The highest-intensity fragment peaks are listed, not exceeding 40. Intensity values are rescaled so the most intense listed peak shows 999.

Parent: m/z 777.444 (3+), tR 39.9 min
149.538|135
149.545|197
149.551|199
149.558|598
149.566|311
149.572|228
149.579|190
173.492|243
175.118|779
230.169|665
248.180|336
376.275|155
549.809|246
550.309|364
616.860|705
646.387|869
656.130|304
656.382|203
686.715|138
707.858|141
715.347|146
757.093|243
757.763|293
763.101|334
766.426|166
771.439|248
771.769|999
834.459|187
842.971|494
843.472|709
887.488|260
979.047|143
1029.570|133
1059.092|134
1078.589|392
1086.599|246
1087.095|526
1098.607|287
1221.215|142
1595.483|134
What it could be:
  (+229.16)-TARPNITDNK(+229.16)DGTITVR	60%
Observed mass: 2329.310 Da
Peak labels: 175.12 y1 | 230.17 intact tag | 549.81 b8(2+) | 616.86 y9(2+) | 646.39 y6 | 771.44 p-H2O(3+) | 771.77 p-NH3(3+) | 834.46 b11-NH3(2+) | 842.97 b11(2+) | 843.47 b11(2+) iso1 | 1098.61 b8

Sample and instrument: Sample origin: Sus scrofa domesticus. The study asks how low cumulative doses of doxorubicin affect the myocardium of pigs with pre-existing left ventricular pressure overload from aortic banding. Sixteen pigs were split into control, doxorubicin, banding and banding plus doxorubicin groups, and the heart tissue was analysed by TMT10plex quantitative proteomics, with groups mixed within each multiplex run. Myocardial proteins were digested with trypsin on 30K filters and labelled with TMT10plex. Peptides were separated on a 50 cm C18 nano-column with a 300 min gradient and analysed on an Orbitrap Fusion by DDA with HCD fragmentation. Proteins were cut into peptides with trypsin. Tandem mass spectra were obtained on Orbitrap Fusion by means of HCD fragmentation.